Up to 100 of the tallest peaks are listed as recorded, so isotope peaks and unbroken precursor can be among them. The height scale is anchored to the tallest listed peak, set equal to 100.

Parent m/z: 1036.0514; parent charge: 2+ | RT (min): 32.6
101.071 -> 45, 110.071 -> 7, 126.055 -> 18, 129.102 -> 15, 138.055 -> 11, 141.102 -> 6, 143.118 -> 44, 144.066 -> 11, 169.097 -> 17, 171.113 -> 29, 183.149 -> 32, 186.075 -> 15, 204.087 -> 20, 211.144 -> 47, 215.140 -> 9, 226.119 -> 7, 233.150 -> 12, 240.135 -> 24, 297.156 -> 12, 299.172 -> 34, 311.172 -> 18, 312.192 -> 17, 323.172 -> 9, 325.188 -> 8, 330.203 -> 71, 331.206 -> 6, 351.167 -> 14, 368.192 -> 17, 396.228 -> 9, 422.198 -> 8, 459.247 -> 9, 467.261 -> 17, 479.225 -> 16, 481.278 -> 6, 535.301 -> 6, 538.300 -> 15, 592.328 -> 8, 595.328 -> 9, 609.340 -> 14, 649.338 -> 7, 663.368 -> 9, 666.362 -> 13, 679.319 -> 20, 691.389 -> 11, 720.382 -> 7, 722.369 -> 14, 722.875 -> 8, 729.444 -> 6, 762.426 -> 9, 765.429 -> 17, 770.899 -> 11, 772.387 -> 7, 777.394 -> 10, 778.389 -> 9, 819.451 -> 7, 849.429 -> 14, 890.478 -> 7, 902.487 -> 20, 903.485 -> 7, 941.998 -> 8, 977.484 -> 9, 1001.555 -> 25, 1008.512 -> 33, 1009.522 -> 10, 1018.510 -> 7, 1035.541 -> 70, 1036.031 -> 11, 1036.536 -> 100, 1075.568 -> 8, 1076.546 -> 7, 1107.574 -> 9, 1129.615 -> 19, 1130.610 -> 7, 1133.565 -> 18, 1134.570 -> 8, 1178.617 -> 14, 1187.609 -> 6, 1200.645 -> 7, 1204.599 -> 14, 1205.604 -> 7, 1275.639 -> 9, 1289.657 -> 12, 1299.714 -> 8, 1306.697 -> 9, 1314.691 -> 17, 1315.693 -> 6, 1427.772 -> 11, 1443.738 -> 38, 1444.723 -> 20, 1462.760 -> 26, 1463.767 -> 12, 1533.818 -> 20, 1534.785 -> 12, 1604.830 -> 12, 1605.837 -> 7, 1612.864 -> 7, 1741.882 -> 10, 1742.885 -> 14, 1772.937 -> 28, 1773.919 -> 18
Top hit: GIQPAAAGVQAVHVQGQEPLT [confident, 99%]
Calculated monoisotopic mass: 2070.0858 Da; Matched intensity: 51%
Interpreted peaks: 233.150 y2; 330.203 y3; 459.247 y4; 772.387 y7; 1008.512 y9; 1107.574 y10; 1178.617 y11; 1306.697 y12; 1462.760 y14; 1533.818 y15; 1604.830 y16; 1772.937 y18; 171.113 b2; 299.172 b3; 396.228 b4; 467.261 b5; 538.300 b6; 609.340 b7; 666.362 b8; 765.429 b9; 1200.645 b13; 1299.714 b14; 1427.772 b15; 1612.864 b17; 1741.882 b18; 215.140 y2-H2O; 312.192 y3-H2O; 1289.657 y12-NH3; 941.998 y19-H2O++; 649.338 b8-NH3; 143.118 a2; 141.102 internal PA-CO; 169.097 internal PA; 183.149 internal PL-CO; 211.144 internal PL; 226.119 internal QP; 240.135 internal PAA; 297.156 internal QPA; 311.172 internal PAAA; 368.192 internal QPAA; 101.071 imm. Q; 110.071 imm. H; 331.206 y3 M+1; 1009.522 y9 M+1; 1463.767 y14 M+1; 1605.837 y16 M+1; 1742.885 b18 M+1

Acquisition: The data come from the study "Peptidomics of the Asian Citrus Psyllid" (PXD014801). organism=Diaphorina citri. Enzyme: none (no digestion step). Which instrument? Orbitrap Fusion Lumos.